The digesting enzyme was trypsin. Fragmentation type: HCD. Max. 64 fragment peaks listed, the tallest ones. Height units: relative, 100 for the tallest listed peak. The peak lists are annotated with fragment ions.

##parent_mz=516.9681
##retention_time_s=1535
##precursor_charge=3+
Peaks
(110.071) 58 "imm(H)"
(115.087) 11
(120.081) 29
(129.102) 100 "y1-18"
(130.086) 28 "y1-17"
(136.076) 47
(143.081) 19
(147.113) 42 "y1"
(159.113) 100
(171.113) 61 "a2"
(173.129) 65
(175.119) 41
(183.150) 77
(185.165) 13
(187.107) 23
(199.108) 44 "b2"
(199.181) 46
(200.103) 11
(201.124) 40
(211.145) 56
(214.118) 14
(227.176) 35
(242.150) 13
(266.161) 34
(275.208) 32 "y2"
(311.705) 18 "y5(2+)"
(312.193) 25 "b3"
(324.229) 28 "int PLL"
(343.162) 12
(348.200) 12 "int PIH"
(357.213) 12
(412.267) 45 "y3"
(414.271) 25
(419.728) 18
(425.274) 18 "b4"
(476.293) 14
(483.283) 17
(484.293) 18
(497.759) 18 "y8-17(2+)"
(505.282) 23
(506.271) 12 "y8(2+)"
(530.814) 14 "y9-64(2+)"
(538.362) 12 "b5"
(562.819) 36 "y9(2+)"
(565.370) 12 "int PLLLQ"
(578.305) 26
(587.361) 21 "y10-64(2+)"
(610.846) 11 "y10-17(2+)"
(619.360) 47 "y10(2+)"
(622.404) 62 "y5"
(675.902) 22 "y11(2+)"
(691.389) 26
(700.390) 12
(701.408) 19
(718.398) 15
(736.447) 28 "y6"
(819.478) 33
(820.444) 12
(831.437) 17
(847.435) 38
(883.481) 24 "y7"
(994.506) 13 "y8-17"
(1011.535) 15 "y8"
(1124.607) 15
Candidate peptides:
1. TPLLLQM(ox)NPIHKK - 0.99
Chemical formula: C70H121N19O18S
Error: -2.1 ppm
Matched intensity: 45%
Bond coverage: 10 of 12
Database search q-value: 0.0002
Measured neutral mass: 1547.882 Da
Order not shown by the fragments: T1-P2, P9-I10